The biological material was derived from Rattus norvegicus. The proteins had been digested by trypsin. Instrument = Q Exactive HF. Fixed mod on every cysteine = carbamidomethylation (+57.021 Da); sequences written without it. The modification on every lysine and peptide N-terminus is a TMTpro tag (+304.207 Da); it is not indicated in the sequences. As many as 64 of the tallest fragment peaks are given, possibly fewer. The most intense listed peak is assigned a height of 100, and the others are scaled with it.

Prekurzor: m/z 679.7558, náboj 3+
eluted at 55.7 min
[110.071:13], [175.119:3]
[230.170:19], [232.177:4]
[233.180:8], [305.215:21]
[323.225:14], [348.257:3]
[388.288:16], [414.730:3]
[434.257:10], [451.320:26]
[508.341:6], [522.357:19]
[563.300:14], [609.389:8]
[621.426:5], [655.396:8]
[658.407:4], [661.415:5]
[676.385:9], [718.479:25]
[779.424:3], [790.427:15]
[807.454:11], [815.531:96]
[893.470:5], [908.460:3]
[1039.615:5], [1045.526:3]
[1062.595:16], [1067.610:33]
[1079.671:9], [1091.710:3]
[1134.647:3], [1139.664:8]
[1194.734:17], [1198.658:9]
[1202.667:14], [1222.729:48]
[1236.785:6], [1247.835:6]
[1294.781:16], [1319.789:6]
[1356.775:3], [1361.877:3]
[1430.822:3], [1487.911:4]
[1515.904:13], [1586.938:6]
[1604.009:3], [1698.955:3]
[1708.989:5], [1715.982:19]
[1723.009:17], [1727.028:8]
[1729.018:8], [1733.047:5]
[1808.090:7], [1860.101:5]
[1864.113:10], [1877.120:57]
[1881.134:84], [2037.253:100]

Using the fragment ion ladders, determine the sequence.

Taking the precursor at m/z 679.7558 with its charge of 3+, we get a neutral mass of 2036.246 Da.

y-ion series, C-terminus onward, starting at 19.018 (water plus a proton):
y1 451.320: +432.302 = K(+304.21)
y2 522.357: +71.037 = A
y3 621.426: +99.069 = V
y4 718.479: +97.053 = P
y5 815.531: +97.052 = P
y6 1247.835: +432.304 = K(+304.21)
y7 1361.877: +114.042 = N
y9 1604.009: +242.132 = a gap consistent with E + L/I
From the last y ion to the whole peptide (MH+): 433.24 = E with the terminal +304.21

b ions, from the N-terminus, starting at a proton (1.007):
b1 434.257: +433.250 = E with the terminal +304.21
b2 563.300: +129.043 = E
b3 676.385: +113.085 = L/I
b4 790.427: +114.042 = N
b5 1222.729: +432.302 = K(+304.21)
b6 1319.789: +97.060 = P
b8 1515.904: +196.115 = a gap consistent with P + V
b9 1586.938: +71.034 = A
Gap from the last b ion to MH+ - H2O: 432.30 = K(+304.21)

EEINKPPVAK matches; calculated mass 2036.245 Da. Note that the steps do not separate L from I.

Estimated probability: 0.99
Fragment ions: {"305.22": "cleaved tag", "434.26": "b1", "451.32": "y1", "522.36": "y2", "563.30": "b2", "621.43": "y3", "676.39": "b3", "718.48": "y4", "790.43": "b4", "815.53": "y5", "1194.73": "a5", "1222.73": "b5", "1247.84": "y6", "1319.79": "b6", "1361.88": "y7", "1487.91": "a8", "1515.90": "b8", "1586.94": "b9", "1604.01": "y9", "2037.25": "parent"}